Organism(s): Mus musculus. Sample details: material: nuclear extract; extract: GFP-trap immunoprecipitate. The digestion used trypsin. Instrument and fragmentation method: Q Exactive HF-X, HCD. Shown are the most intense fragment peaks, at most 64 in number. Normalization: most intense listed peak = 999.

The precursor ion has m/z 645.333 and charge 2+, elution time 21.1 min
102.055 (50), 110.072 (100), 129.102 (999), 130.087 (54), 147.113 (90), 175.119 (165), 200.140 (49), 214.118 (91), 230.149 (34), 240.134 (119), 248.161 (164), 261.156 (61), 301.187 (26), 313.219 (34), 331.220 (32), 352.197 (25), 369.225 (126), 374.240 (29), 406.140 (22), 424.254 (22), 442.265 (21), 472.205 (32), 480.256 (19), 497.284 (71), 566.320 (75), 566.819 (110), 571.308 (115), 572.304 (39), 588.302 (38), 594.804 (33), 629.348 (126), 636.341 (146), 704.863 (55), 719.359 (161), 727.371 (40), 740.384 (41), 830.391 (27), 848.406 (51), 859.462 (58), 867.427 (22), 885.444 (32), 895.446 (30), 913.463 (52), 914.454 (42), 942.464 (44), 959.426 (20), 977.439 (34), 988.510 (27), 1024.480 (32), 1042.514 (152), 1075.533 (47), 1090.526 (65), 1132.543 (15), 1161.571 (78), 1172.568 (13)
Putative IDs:
1. KALEEPGSTEKT	confident
Modified residues: none
Formula: C54H92N14O22
Calculated mass: 1288.6511 Da
Intensity explained: 28%
Bond coverage: 7 of 11
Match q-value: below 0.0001
Protein: MKIAA3013 protein (Scaf11, Q6ZPE9)
Neutral mass: 1288.651 Da
Residues whose order the peaks leave open: P6-T9, K11-T12
Fragment assignments:
y2	248.161
y7	719.359
b10	1042.514
b5	571.308
y11	1161.571
y10	1090.526
b9	913.463
y8	848.406
y1-H2O	102.055
b2	200.140
b3	313.219
y2-H2O	230.149
y9	977.439
int. PGSTE	472.205
b9-H2O	895.446
y8-H2O	830.391
b4-H2O	424.254
b4	442.265
y9-H2O	959.426